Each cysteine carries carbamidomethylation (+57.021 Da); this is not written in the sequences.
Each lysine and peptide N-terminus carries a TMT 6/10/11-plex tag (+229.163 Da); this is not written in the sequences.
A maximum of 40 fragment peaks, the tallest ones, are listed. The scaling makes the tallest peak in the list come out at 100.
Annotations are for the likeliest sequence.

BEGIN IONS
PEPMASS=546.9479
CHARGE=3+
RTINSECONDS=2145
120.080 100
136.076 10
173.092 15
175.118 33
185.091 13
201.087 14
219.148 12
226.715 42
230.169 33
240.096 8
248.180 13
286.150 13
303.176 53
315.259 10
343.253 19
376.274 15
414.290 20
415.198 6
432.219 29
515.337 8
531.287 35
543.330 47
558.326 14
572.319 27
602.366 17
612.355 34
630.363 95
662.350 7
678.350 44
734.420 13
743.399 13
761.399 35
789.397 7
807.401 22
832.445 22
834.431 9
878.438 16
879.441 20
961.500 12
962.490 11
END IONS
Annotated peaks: 175.118 -> y1, 303.176 -> y2, 432.219 -> y3, 531.287 -> y4, 678.350 -> y5, 807.401 -> y6, 878.438 -> y7, 343.253 -> b1, 414.290 -> b2, 543.330 -> b3, 630.363 -> b4, 761.399 -> b5, 832.445 -> b6, 961.500 -> b7, 286.150 -> y2-NH3, 415.198 -> y3-NH3, 789.397 -> y6-H2O, 612.355 -> b4-H2O, 743.399 -> b5-H2O, 315.259 -> a1, 515.337 -> a3, 602.366 -> a4, 173.092 -> internal AE-CO, 201.087 -> internal AE, 120.080 -> imm. F, 230.169 -> cleaved tag, 962.490 -> b7 M+1
Matches:
1) LAESMAEFVEQR 0.99
Mods: only the fixed ones; Calculated monoisotopic mass: 1637.8286 Da; Precursor mass error: -4.1 ppm; Matched intensity: 79%; Measured neutral mass: 1637.822 Da

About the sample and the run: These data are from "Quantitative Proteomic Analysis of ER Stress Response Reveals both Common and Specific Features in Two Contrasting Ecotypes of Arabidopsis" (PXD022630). The sample was prepared from Arabidopsis thaliana. Recorded for this sample: material: whole seedlings. The enzyme used for digestion was trypsin. MS2 spectra: HCD, acquired on Q Exactive.